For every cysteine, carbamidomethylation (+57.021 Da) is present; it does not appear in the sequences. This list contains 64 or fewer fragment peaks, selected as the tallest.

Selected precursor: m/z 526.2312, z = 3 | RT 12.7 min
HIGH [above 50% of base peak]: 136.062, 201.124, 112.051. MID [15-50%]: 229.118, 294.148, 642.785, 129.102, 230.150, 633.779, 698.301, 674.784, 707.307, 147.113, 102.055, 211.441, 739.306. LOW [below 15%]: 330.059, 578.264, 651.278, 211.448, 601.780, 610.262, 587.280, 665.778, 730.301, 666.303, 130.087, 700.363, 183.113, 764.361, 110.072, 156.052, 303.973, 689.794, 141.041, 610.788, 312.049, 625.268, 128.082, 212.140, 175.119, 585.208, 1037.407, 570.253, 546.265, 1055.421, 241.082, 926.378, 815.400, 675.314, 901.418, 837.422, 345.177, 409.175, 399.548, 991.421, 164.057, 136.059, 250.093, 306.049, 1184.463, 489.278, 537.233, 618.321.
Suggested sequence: VEEGM[Oxidation]NHINQDM[Oxidation]K
Confidence in the match: 0.99
Formula: C62H101N19O25S2; Monoisotopic mass: 1575.6657 Da; Mass error: +3.8 ppm; Share of listed intensity explained: 54%; Backbone bonds with an ion: 10 of 12; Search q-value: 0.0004; Species: Mus musculus
Annotated peaks:
y1 147.11
y2 294.15
y3 409.18
y4 537.23
y5 651.28
y6 764.36
y7 901.42
y10++ 610.26
y11++ 674.78
y12++ 739.31
b2 229.12
y1-H2O 129.10
y1-NH3 130.09
y2-CH4SO 230.15
y3-CH4SO 345.18
y5-CH4SO 587.28
y6-CH4SO 700.36
y7-CH4SO 837.42
y10-CH4SO++ 578.26
y11-CH4SO++ 642.79
y11-H2O++ 665.78
y12-CH4SO++ 707.31
y12-H2O++ 730.30
a2 201.12
imm E 102.06
imm H 110.07

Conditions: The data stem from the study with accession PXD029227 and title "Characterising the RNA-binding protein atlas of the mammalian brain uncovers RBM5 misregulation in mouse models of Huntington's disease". Origin (species): Mus musculus. The sample: material: brain hemisphere dissociated cells; genotype: wild type (R6/2 littermate); treatment: not cross-linked; extract: oligo(dT) pull-down of RNA-bound peptides; method: Q Exactive HF, C18 nanoLC, DDA. Proteolysis was carried out with trypsin. Which fragmentation method? HCD.